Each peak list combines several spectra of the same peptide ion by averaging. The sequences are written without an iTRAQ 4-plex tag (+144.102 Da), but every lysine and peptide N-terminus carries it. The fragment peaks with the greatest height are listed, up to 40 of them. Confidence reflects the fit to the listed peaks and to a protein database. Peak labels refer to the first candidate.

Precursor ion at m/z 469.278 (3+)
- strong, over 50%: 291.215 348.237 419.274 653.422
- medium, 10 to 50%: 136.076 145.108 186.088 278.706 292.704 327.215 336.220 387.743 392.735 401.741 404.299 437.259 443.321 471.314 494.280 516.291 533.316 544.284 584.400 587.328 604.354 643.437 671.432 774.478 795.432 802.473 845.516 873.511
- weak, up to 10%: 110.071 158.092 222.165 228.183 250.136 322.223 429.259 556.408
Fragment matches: y1 (291.215) | y2 (348.237) | y3 (419.274) | y4 (533.316) | y5 (604.354) | b3 (471.314) | b4 (584.400) | b4(2+) (292.704) | b5 (671.432) | b5(2+) (336.220) | b6 (802.473) | b6(2+) (401.741) | b7 (873.511) | b7(2+) (437.259) | b8(2+) (494.280) | y4-17 (516.291) | y5-17 (587.328) | b5-18 (653.422) | b5-18(2+) (327.215) | b6-18(2+) (392.735) | a3 (443.321) | a4 (556.408) | a5 (643.437) | a6 (774.478) | a7 (845.516) | internal AN-28 (158.092) | internal AN (186.088) | intact tag (145.108)
What it could be:
* RGLLSMANAGK	almost certain
Formula: C54[13C]6H108N18[15N]2O16S; Theoretical neutral mass: 1404.8115 Da; Bonds covered: 8 of 10

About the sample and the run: Sample source (organism): Plasmodium falciparum. MS2 fragmentation method: HCD.